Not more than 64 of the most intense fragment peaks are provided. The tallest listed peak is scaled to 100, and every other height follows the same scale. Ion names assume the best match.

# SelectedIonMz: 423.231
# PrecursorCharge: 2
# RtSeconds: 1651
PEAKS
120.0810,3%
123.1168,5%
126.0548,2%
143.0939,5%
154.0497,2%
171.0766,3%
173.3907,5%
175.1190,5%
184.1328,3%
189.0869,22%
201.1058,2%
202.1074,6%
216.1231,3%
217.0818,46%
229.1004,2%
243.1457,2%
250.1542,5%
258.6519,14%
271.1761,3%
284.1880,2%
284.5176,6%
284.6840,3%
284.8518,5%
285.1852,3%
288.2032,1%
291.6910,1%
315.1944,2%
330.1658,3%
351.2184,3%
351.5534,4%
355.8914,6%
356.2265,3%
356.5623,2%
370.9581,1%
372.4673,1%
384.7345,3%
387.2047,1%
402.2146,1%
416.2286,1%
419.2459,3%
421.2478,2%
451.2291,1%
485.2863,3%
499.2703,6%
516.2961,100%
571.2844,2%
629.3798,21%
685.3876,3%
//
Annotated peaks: y1+ = 175.12, y2+ = 288.20, y3+ = 419.25, y4+ = 516.30, y4++ = 258.65, y5+ = 629.38, y5++ = 315.19, b2+ = 217.08, b3+ = 330.17, y2-NH3+ = 271.18, y3-NH3+ = 402.21, y4-NH3+ = 499.27, a2+ = 189.09, internal-PM-CO = 201.11, internal-PM = 229.10
Rank 1: SEIPMIR [99%]
Calculated monoisotopic mass: 844.4477 Da | Bonds covered: 5 of 6 | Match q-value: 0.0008 | Protein's organism: Ferrimicrobium acidiphilum | Observed mass: 844.447 Da

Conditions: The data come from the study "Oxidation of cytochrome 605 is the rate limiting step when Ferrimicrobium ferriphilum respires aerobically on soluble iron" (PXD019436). Taxonomy: Ferrimicrobium acidiphilum DSM 19497. The sample: run type: fraction series; strain: DSM 19497; material: cells; fraction: basic reverse phase fraction 07. Digestion protease: trypsin. Acquired on Orbitrap Fusion with HCD.